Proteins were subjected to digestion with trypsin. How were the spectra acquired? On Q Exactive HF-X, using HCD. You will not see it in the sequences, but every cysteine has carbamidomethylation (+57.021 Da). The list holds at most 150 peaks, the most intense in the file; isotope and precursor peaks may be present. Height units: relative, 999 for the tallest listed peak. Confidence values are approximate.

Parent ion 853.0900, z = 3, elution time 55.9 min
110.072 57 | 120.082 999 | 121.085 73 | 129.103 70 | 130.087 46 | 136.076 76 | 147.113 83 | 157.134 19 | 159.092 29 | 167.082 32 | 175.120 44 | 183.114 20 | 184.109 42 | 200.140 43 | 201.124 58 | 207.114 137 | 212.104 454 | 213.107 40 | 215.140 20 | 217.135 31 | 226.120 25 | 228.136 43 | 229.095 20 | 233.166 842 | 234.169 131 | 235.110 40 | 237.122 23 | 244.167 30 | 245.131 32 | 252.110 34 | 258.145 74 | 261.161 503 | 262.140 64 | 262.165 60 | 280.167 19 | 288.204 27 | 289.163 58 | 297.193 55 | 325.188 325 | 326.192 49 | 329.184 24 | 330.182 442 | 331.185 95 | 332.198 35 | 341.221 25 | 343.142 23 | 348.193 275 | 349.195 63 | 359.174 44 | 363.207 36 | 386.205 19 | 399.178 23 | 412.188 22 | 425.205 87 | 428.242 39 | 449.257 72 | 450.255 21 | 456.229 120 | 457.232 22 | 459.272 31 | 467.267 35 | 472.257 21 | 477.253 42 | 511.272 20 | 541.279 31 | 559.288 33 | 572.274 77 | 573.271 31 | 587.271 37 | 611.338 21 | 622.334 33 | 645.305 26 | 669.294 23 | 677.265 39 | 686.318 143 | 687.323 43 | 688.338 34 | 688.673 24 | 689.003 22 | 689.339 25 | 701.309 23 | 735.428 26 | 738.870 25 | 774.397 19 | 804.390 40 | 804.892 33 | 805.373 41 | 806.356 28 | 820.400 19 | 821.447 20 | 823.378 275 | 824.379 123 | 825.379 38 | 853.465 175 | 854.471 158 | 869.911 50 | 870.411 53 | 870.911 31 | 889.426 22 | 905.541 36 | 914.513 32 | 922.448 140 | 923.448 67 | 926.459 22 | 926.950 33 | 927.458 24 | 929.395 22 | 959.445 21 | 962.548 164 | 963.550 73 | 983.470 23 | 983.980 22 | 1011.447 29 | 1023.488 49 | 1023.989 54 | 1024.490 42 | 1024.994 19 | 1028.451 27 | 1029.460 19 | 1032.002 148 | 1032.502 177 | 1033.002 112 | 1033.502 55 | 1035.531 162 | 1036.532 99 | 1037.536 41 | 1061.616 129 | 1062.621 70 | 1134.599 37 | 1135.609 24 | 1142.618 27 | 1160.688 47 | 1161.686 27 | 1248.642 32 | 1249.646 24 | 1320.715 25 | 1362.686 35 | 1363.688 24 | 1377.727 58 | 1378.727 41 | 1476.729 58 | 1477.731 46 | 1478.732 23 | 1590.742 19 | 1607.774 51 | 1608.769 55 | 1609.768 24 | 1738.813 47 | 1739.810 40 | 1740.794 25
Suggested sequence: FLSFPNIMMNNNVLVHNFYDK, very strong
Mods: none
Formula: C118H173N29O31S2
Calculated mass: 2556.2294 Da
Explained intensity: 77%
Cleavages seen: 19 of 20
Measured neutral mass: 2556.248 Da
Stretches of unproven order: F1-L2
Peak assignments: y1 (147.113); y2 (262.140); y3 (425.205); y4 (572.274); y5 (686.318); y6 (823.378); y6^2 (412.188); y7 (922.448); y8 (1035.531); y9 (1134.599); y10 (1248.642); y11 (1362.686); y12 (1476.729); y12^2 (738.870); y13 (1607.774); y13^2 (804.390); y14 (1738.813); y14^2 (869.911); y15^2 (926.459); y16^2 (983.470); y17^2 (1032.002); b2 (261.161); b3 (348.193); y1-18 (129.103); y1-17 (130.087); y5-17 (669.294); y6-18 (805.373); y6-17 (806.356); y9-17^2 (559.288); y13-17 (1590.742); y17-17^2 (1023.488); b3-18 (330.182); b4-18 (477.253); a2 (233.166); int. LS-18 (183.114); int. PN-28 (184.109); int. NI-28 (200.140); int. LS (201.124); int. SF-28 (207.114); int. PN (212.104); int. FP-28 (217.135); int. NI (228.136); int. NN (229.095); int. SF (235.110); int. FP (245.131); int. HN (252.110); int. PNI (325.188); int. FPN (359.174); int. HNF (399.178); int. PNIM (456.229); int. FPNI (472.257); int. PNIMM (587.271); int. PNIMMN (701.309); immonium H (110.072); immonium F (120.082); immonium Y (136.076); immonium F M+1 (121.085); int. PN M+1 (213.107); a2 M+1 (234.169); b2 M+1 (262.165); int. PNI M+1 (326.192); b3-18 M+1 (331.185); b3 M+1 (349.195); int. PNIM M+1 (457.232); y5 M+1 (687.323); y13^2 M+1 (804.892); y6 M+1 (824.379); y6 M+2 (825.379); y14^2 M+1 (870.411); y14^2 M+2 (870.911); y7 M+1 (923.448); y17-17^2 M+1 (1023.989); y17-17^2 M+2 (1024.490); y17-17^2 M+3 (1024.994); y17^2 M+1 (1032.502); y17^2 M+2 (1033.002); y17^2 M+3 (1033.502); y8 M+1 (1036.532); y8 M+2 (1037.536); y9 M+1 (1135.609); y10 M+1 (1249.646); y11 M+1 (1363.688); y12 M+1 (1477.731); y12 M+2 (1478.732); y13 M+1 (1608.769); y13 M+2 (1609.768); y14 M+1 (1739.810)